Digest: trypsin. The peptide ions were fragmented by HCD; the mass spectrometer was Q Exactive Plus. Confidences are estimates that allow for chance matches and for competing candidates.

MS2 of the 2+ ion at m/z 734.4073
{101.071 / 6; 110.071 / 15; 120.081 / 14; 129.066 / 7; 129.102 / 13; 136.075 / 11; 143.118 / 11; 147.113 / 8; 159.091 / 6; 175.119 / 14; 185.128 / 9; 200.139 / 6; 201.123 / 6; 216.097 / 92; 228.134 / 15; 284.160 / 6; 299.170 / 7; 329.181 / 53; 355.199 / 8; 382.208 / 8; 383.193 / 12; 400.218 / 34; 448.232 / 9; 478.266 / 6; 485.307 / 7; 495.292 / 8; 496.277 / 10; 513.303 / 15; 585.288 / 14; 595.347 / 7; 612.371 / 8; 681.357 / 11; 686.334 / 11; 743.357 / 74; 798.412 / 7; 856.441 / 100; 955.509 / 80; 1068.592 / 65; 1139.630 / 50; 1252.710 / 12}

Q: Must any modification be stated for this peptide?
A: None.

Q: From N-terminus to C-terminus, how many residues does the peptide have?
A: Number of residues: 13.

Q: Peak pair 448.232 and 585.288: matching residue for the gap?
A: For a gap of 137.056, the match is histidine (H), with residue mass 137.059.

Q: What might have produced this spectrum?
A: TNLALVIGTHSWR
Match confidence: almost certain
Also possible: nothing close

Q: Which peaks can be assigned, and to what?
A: 110.071 H immonium; 159.091 W immonium; 175.119 y1; 185.128 int(LA); 200.139 int(NL-CO); 216.097 b2; 228.134 int(NL); 299.170 int(NLA); 329.181 b3; 382.208 b4-H2O; 383.193 b4-NH3; 400.218 b4; 448.232 y3; 485.307 a5; 495.292 b5-H2O; 496.277 b5-NH3; 513.303 b5; 585.288 y4; 595.347 b6-NH3; 612.371 b6; 686.334 y5; 743.357 y6; 856.441 y7; 955.509 y8; 1068.592 y9; 1139.630 y10; 1252.710 y11

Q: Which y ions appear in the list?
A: y1, y3, y4, y5, y6, y7, y8, y9, y10 and y11.

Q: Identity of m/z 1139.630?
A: m/z 1139.630 is due to y10, that is, the last 10 residues (ALVIGTHSWR), charge 1+.

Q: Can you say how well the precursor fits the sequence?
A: The expected m/z is 734.4070, making the error +0.4 ppm.

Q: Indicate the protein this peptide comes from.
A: Sodium/calcium exchanger 2 (Slc8a2, Q8K596), residues 680 to 692; it is shared, with other genes numbering 1.